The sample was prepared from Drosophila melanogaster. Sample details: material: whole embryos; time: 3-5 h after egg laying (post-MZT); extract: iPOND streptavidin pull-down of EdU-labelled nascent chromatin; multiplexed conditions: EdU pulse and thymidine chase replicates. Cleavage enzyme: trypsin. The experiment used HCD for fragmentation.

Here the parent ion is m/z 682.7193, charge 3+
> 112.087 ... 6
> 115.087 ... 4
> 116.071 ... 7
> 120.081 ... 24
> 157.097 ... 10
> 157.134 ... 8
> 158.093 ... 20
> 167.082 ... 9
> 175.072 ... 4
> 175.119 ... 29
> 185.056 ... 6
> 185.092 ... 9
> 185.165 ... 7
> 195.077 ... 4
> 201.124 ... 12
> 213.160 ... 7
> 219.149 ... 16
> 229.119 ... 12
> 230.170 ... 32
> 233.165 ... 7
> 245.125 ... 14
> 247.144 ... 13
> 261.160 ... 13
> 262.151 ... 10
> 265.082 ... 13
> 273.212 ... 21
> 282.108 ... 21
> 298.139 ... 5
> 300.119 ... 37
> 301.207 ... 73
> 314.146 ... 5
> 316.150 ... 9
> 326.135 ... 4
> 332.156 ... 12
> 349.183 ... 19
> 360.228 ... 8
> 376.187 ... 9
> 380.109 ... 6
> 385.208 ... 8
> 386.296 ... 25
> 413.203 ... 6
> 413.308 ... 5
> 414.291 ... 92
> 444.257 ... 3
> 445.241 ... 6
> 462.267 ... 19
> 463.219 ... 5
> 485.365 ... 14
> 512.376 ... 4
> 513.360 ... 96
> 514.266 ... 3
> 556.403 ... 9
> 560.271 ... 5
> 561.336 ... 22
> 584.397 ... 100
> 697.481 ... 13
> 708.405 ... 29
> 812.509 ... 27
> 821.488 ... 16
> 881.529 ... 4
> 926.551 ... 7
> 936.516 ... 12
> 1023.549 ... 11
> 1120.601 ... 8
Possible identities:
1) (+229.16)-AIVAIDNPSDIFVISSR (99%)
Formula: C89[13C]4H153N22[15N]O28; Calculated monoisotopic mass: 2045.1360 Da; Share of listed intensity explained: 92%; Cleavages seen: 16 of 16; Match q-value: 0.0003
Peak assignments: 112.087: R-17 immonium, 120.081: F immonium, 157.097: int. PS-28, 158.093: y(1)-17, 167.082: int. PS-18, 175.072: int. SS, 175.119: y(1), 185.092: int. PS, 185.165: int. IV-28, 201.124: int. IS, 213.160: int. IV, 219.149: int. FV-28, 229.119: int. ID, 230.170: intact tag, 233.165: int. IF-28, 245.125: y(2)-17, 247.144: int. FV, 261.160: int. IF, 262.151: y(2), 273.212: a(1), 282.108: int. PSD-18, 298.139: int. SDI-18, 300.119: int. PSD, 301.207: b(1), 316.150: int. SDI, 332.156: y(3)-17, 349.183: y(3), 360.228: int. IFV, 376.187: int. DIF, 386.296: a(2), 413.203: int. PSDI, 414.291: b(2), 444.257: y(4)-18, 445.241: y(4)-17, 462.267: y(4), 463.219: int. SDIF, 485.365: a(3), 513.360: b(3), 556.403: a(4), 560.271: int. PSDIF, 561.336: y(5), 584.397: b(4), 697.481: b(5), 708.405: y(6), 812.509: b(6), 821.488: y(7), 926.551: b(7), 936.516: y(8), 1023.549: y(9), 1120.601: y(10)